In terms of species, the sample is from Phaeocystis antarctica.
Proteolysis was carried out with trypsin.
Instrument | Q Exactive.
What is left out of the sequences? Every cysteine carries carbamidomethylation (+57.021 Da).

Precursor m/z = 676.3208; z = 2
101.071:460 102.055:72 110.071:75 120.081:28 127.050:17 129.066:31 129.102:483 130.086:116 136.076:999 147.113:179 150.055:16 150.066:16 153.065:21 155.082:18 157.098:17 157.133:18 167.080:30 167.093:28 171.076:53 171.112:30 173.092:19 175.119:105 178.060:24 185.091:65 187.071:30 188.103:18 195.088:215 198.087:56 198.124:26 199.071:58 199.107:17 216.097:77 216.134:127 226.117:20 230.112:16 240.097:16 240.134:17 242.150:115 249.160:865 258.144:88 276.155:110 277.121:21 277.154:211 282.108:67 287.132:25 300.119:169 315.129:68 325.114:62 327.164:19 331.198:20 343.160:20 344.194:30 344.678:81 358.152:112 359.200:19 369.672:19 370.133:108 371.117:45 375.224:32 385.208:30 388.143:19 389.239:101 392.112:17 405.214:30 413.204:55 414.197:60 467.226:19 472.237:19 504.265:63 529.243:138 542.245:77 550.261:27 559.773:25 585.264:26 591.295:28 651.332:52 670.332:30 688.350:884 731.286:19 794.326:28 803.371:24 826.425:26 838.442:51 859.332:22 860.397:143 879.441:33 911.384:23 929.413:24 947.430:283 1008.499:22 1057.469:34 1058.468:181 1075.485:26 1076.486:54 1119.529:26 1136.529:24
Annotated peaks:
Y immonium 136.08
y6 688.35
a2 249.16
y1-H2O 129.10
Q immonium 101.07
y9 947.43
b2 277.15
b10-H2O 1058.47
y1 147.11
int DPS 300.12
y8 860.40
y10-H2O²⁺ 529.24
y1-NH3 130.09
int LQ 242.15
y2 276.16
y3 389.24
y2-H2O 258.14
y6²⁺ 344.68
int QS 216.10
int PSDLE 542.25
E immonium 102.06
int DPS-H2O 282.11
int PS 185.09
y4 504.27
int QS-H2O 198.09
int PSDL 413.20
b10 1076.49
y10-H2O 1057.47
b3 405.21
int PS-H2O 167.08
y5 591.30
y10 1075.49
y7 803.37
y9-H2O 929.41
int QSGD 388.14
int QS-CO 188.10
int PS-CO 157.10
Candidate peptides:
- YLQSGDPSDLEK (99%)
Chemical formula: C58H90N14O23
Calculated monoisotopic mass: 1350.6303 Da
Cleavages seen: 10 of 11
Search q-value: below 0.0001
Protein's organism: Phaeocystis antarctica
Residues whose order the peaks leave open: Y1-L2